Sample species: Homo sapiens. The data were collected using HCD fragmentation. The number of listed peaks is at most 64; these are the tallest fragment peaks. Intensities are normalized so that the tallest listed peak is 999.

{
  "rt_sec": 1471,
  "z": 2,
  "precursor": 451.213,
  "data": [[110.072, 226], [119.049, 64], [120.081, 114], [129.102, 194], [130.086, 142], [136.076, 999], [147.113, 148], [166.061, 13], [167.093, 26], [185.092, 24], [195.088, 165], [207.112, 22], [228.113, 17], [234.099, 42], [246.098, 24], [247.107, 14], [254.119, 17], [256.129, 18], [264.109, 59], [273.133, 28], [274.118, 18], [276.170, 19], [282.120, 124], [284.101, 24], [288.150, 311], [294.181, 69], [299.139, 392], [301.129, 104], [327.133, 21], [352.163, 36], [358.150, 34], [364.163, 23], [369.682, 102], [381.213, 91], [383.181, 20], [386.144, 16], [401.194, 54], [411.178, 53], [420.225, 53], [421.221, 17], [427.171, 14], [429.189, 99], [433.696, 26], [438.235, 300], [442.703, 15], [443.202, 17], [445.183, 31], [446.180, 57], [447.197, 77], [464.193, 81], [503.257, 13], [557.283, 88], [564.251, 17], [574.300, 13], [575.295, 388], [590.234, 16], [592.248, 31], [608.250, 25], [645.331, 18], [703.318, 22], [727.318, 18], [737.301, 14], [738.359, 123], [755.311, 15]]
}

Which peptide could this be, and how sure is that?
YYHGSFK
Reliability: high, 99%
Close rivals: -

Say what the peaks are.
imm(Y) 136.076
a2 299.139
y5 575.295
y5^2 288.150
y4 438.235
imm(H) 110.072
y1-18 129.102
internal-HG 195.088
y1 147.113
y1-17 130.086
internal-HGS 282.120
y6 738.359
imm(F) 120.081
internal-YH 301.129
y6^2 369.682
internal-HGSF 429.189
y3 381.213
y5-18 557.283
b3 464.193
y2 294.181
internal-HGS-18 264.109
b3-18 446.180
y4-18 420.225
internal-YHG 358.150
internal-YHGS 445.183
internal-YH-28 273.133
internal-HG-28 167.093
b5 608.250
b2 327.133
y2-18 276.170
a6 727.318
b5-18 590.234
precursor-17^2 442.703
b6 755.311
b6-18 737.301

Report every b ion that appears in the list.
b2, b3, b5 and b6.

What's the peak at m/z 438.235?
m/z 438.235: y4, the last 4 residues (GSFK), charge 1+.

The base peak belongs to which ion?
Peak at m/z 136.076, assigned imm(Y): the immonium ion of tyrosine.